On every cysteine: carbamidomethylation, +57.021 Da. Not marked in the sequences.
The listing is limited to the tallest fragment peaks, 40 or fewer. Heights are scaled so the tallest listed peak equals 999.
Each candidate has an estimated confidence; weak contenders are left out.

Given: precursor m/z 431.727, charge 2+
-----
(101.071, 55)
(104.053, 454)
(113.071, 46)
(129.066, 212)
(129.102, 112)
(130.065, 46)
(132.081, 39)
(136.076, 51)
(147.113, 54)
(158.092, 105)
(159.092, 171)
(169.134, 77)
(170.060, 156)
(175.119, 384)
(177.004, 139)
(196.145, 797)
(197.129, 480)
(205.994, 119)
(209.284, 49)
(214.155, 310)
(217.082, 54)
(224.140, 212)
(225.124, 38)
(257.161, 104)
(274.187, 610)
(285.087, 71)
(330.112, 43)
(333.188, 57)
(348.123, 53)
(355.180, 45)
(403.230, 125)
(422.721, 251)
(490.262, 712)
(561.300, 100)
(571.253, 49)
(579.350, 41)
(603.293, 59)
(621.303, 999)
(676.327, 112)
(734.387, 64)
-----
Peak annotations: 175.12 [y1 +R]; 274.19 [y2 +V]; 403.23 [y3 +E]; 490.26 [y4 +S]; 621.30 [y5 +M]; 734.39 [y6 +L]; 158.09 [y1-NH3]; 257.16 [y2-NH3]; 603.29 [y5-H2O]; 224.14 [b2-H2O]; 225.12 [b2-NH3]; 355.18 [b3-H2O]; 571.25 [b5-H2O]; 101.07 [a1]; 214.16 [a2]; 422.72 [prec-H2O^2]; 217.08 [int. SE]; 330.11 [int. MSE-H2O]; 348.12 [int. MSE]; 104.05 [imm(M)]
Best hit: QLMSEVR
Probability correct: 70%
Next best: QIMSEVR (25%)
The I/L forms fit the peaks equally well.

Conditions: Derived from Macrostomum lignano. Sample conditions: strain: DV1. Enzymatic digestion was performed using trypsin. The mass spectrometer used was Q Exactive, with HCD as the fragmentation method.